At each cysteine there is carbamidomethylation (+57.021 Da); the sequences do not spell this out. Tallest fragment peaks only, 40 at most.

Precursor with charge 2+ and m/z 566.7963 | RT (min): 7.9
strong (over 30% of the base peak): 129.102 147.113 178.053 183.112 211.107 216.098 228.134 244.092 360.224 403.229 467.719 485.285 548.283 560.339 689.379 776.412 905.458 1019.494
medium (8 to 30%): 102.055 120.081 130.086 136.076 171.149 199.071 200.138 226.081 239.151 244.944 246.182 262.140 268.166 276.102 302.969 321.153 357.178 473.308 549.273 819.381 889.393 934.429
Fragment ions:
| m/z | ion |
|---|---|
| 147.11 | y1 +K |
| 246.18 | y2 +V |
| 360.22 | y3 +N |
| 473.31 | y4 +I |
| 560.34 | y5 +S |
| 689.38 | y6 +E |
| 776.41 | y7 +S |
| 905.46 | y8 +E |
| 1019.49 | y9 +N |
| 228.13 | b2 +LN |
| 357.18 | b3 +E |
| 129.10 | y1-H2O |
| 130.09 | y1-NH3 |
| 211.11 | b2-NH3 |
| 200.14 | a2 |
| 216.10 | int NE-CO |
| 226.08 | int NE-H2O |
| 244.09 | int NE |
| 102.06 | imm(E) |
Proposed peptide: LNESESINVK, near certain
Modified residues: none | Calculated mass: 1131.5772 Da | Backbone bonds with an ion: 9 of 9 | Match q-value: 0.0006 | Protein match: Major facilitator superfamily (MFS) profile domain-containing protein (DDB_G0267582, Q55GN9) | Protein positions: 9-18 | Observed mass: 1131.578 Da

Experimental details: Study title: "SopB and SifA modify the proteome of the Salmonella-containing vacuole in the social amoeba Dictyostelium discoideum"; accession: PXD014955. The study's record names Dictyostelium discoideum and Salmonella enterica subsp. enterica serovar Typhimurium str. 14028S. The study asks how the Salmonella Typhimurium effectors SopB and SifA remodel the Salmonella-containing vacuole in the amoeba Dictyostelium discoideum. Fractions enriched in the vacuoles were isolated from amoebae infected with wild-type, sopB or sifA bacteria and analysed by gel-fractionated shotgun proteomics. Recorded for this sample: fraction: gel slice 1. Enzyme: trypsin. Spectra were acquired by HCD fragmentation; the instrument was Q Exactive.